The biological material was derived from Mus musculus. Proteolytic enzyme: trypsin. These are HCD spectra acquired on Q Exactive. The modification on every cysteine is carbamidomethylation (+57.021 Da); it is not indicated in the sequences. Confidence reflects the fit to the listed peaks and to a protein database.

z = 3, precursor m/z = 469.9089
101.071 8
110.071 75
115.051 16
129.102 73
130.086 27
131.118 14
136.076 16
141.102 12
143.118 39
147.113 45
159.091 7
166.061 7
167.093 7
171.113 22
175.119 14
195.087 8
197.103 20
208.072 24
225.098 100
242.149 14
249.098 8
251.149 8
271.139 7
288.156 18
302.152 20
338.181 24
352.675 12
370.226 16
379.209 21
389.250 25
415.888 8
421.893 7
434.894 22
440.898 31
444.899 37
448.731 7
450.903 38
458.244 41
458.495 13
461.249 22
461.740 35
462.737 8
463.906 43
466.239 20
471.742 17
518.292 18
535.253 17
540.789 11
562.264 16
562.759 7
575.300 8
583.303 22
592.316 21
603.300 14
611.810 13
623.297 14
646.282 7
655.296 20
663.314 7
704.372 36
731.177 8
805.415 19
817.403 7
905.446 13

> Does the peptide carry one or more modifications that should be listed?
Yes, it carries a diglycine remnant of ubiquitin on K9.

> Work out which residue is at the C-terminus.
Lysine, symbol K.

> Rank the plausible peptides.
SHIQHTWEK[+114.0429]K, very strong, 99%

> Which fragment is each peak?
101.071 immonium Q; 110.071 immonium H; 129.102 y1-H2O; 130.086 y1-NH3; 147.113 y1; 159.091 immonium W; 197.103 a2; 225.098 b2; 242.149 internal IQ; 251.149 internal HI; 302.152 b5++; 338.181 b3; 352.675 b6++; 379.209 internal HIQ; 389.250 y2; 440.898 y9+++; 462.737 y6-H2O++; 463.906 prec-H2O+++; 466.239 b4; 471.742 y6++; 518.292 y3; 575.300 a5; 583.303 y8-H2O++; 592.316 y8++; 603.300 b5; 704.372 y4; 805.415 y5